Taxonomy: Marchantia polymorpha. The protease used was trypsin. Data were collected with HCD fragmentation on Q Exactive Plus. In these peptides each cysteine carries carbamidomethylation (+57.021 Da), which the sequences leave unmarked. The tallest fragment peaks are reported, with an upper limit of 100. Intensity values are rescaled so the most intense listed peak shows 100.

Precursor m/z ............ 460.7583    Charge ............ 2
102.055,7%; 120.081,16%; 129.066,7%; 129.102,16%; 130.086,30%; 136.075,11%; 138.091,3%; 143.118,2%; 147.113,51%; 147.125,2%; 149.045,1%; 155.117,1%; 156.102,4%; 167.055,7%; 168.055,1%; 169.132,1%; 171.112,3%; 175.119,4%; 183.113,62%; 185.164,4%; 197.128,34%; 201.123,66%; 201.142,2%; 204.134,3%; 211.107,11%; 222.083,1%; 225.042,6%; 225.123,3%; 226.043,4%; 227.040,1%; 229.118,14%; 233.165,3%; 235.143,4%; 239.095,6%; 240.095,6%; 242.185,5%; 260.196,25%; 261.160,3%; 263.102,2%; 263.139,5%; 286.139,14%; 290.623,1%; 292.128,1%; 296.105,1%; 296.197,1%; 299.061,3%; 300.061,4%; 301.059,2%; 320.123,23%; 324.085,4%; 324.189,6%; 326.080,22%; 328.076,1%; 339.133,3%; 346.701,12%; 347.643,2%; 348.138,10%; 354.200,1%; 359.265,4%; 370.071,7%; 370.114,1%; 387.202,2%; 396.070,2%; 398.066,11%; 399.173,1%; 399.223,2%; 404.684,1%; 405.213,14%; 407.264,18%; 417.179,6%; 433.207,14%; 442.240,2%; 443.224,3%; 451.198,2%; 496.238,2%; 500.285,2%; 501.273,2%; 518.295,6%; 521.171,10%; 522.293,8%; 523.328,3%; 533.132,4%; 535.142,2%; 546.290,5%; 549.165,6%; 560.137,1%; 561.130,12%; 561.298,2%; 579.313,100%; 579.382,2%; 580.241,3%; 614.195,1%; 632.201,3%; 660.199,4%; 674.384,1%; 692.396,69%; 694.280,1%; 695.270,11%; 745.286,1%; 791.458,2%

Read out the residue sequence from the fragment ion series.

The uncharged mass of the precursor at m/z 460.7583 (2+) is 919.502 Da.

y series, reading in from the C-terminus, initial value water plus a proton (19.018):
y1 147.113: +128.095 = K
y2 260.196: +113.083 = L/I
y3 407.264: +147.068 = F
y4 522.293: +115.029 = D
y5 579.313: +57.020 = G
y6 692.396: +113.083 = L/I
y7 791.458: +99.062 = V
Subtract the last y ion from the whole peptide (MH+): 129.05 = E

b series | from N-terminus | start H+ (1.007):
b2 229.118: +228.111 = a gap that may be D + L/I, or E + V, or M + P (this step gives no order)
b4 399.223: +170.105 = a gap that may be A + V, or G + L/I (this step gives no order)

The match is EVLGDFLK (calculated mass 919.501 Da). These steps cannot tell L from I.

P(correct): 99%
Peak annotations: y1 = 147.11, y2 = 260.20, y3 = 407.26, y4 = 522.29, y5 = 579.31, y6 = 692.40, y6^2 = 346.70, y7 = 791.46, b2 = 229.12, b4 = 399.22, y1-H2O = 129.10, y1-NH3 = 130.09, y2-H2O = 242.19, y5-H2O = 561.30, y6-H2O = 674.38, b2-H2O = 211.11, b3-H2O = 324.19, b5-H2O = 496.24, a1 = 102.06, a2 = 201.12, internal LG-CO = 143.12, internal LG = 171.11, internal FL-CO = 233.17, internal FL = 261.16, internal DF = 263.10, internal LGD = 286.14, internal GDF = 320.12, internal LGDF = 433.21, F immonium = 120.08